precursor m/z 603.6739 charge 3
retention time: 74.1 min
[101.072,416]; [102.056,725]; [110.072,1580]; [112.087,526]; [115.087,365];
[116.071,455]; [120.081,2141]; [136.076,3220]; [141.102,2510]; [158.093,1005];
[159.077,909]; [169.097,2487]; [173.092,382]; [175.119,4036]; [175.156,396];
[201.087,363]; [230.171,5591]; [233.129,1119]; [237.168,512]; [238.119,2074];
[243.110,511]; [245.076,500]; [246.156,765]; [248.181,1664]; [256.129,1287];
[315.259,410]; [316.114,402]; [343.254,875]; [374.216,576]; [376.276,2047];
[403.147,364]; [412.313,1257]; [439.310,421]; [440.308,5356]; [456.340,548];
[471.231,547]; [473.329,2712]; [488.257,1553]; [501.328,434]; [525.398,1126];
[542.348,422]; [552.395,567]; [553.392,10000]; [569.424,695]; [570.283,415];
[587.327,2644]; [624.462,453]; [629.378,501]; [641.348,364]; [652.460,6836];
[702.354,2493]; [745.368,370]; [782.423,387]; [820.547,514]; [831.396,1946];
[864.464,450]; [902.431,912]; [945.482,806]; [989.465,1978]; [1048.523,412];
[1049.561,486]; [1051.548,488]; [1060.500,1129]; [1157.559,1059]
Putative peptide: [TMT6plex]-PLLVPASAEDVNQAR, 0.99
PTMs: a TMT 6/10/11-plex tag on the N-terminus
Formula: C76[13C]4H134N21[15N]O25
Theoretical neutral mass: 1807.9995 Da
Mass error: +0.2 ppm
Explained intensity: 72%
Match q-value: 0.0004
From protein: Inter-alpha-trypsin inhibitor heavy chain 4 (ITIH4, A0ABI7XZM6)
Annotation: 553.39: b3 | 652.46: b4 | 230.17: tag ion | 440.31: b2 | 175.12: y1 | 587.33: y5 | 141.10: PA-CO internal | 702.35: y6 | 169.10: PA internal | 238.12: PAS-H2O internal | 989.47: y9 | 831.40: y7 | 488.26: y4 | 256.13: PAS internal | 412.31: a2 | 1060.50: y10 | 525.40: a3 | 1157.56: y11 | 158.09: y1-NH3 | 902.43: y8 | 159.08: AS internal | 246.16: y2 | 102.06: E immonium | 374.22: y3 | 471.23: y4-NH3 | 112.09: R-NH3 immonium | 820.55: b6 | 243.11: NQ internal | 245.08: ED internal | 624.46: a4 | 101.07: Q immonium | 316.11: AED internal | 173.09: AE-CO internal | 403.15: SAED internal | 201.09: AE internal

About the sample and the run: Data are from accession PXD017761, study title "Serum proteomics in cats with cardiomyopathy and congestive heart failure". The sample derives from Felis catus. Enzyme used for proteolysis: trypsin. Spectra were acquired on Q Exactive.